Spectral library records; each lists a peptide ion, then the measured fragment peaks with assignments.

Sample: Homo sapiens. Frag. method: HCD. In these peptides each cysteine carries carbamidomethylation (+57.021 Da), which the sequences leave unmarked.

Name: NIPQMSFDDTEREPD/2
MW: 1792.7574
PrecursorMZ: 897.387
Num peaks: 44
110.072 2
115.087 5
129.103 2
132.312 1
141.103 3
141.825 1
152.526 2
155.118 9
183.113 9
191.352 2
198.125 5 int PQ-CO
200.140 56 a2
226.098 4
226.119 72 int PQ
228.135 13 b2
231.098 50 y2
241.962 2
247.937 2
251.151 3
312.176 4
357.160 25 int PQM
426.181 4
444.196 3
516.243 14 y4
668.785 3
706.291 5 int PQMSFD
746.330 21 y6
772.915 5
775.313 4 y13-NH3++
775.818 4 y13-NH3++ 13C
783.824 100 y13++
784.186 4
821.318 5
861.366 17 y7
976.381 17 y8
1123.457 15 y9
1210.479 29 y10
1270.546 3
1336.550 5
1341.532 33 y11
1480.285 3
1566.605 19
1567.635 15
1568.618 7
Match probability: 0.99

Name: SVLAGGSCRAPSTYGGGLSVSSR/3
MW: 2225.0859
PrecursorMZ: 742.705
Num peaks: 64
110.072 17
120.081 6
129.103 10
130.086 6
136.076 13 Imm-Y
147.113 11
157.133 6 int LA-CO
159.113 33 a2
175.119 6 y1
185.129 3 int LA
187.108 33 b2
200.139 3
211.353 9
211.365 2
218.150 6
280.096 6
297.156 2
300.192 19 b3
316.108 3
396.192 5
441.281 7
445.727 5
487.241 3
487.742 6
496.765 3
527.260 7
535.284 11 y5
589.252 3
648.367 3 y6
668.410 3
678.361 2
702.380 18
705.387 5 y7
721.388 5
733.925 2
762.412 10 y8
781.492 6
815.462 9
819.433 30 y9
827.434 12
827.903 5 y16++
828.423 3
836.416 12
871.419 6 y17++
899.929 17 y18++
919.433 4 y19-H2O++
920.432 5
928.440 100 y19++
929.544 2
947.949 7
955.457 5
963.958 74 y20++
973.478 12
982.494 9 y10
992.519 3
1020.501 36 y21++
1043.590 7
1053.509 5
1072.538 6
1140.563 3
1152.576 5
1168.559 4
1252.651 2
1338.659 4 y14
Match probability: 0.99